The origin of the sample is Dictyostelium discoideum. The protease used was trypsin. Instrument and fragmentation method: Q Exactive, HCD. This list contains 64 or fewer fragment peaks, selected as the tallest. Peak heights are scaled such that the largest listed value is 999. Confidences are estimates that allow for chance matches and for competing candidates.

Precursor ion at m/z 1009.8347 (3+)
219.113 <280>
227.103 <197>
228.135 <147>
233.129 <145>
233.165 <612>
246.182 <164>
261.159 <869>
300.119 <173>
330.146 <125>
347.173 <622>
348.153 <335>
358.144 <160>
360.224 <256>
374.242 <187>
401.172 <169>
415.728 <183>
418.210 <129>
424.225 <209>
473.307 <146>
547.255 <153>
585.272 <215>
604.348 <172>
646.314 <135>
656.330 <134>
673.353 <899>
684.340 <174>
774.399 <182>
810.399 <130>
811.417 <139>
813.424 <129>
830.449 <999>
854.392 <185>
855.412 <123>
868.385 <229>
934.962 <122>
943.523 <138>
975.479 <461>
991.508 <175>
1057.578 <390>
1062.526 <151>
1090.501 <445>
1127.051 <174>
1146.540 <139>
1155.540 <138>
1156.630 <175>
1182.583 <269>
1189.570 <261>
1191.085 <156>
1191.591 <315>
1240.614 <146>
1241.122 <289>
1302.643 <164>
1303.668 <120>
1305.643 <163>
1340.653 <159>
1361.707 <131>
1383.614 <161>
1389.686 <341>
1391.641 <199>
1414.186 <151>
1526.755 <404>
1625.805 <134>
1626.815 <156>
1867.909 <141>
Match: no reliable match
Neutral mass: 3026.482 Da